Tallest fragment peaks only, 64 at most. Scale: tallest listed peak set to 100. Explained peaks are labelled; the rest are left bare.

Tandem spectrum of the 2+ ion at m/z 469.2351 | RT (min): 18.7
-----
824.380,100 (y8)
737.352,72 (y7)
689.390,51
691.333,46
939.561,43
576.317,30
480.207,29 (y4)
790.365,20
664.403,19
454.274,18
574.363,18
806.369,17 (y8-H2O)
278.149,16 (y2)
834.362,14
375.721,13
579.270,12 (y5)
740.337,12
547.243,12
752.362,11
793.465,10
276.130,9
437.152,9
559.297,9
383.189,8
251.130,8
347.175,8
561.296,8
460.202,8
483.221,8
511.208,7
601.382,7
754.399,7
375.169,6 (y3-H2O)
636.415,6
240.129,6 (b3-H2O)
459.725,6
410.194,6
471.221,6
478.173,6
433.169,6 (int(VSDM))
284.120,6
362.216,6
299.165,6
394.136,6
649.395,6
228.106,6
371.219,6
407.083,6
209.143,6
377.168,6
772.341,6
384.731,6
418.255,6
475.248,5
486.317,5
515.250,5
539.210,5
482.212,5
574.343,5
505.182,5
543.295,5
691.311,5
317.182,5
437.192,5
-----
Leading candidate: LSGTVSDMK
Match probability: 99%
Runners-up: -
PTMs: none | Precursor error: -3.2 ppm | Backbone bonds with an ion: 5 of 8 | Measured neutral mass: 936.456 Da | Specificity: one end was not made by the enzyme | Order not shown by the fragments: G3-T4, S6-D7, M8-K9

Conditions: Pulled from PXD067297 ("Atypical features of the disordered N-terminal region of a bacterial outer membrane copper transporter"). The biological source of the sample is Caulobacter vibrioides NA1000. Experimental condition: strain: NA1000; medium: PYE. Peptides were produced with trypsin as the protease. Instrument used: timsTOF Pro.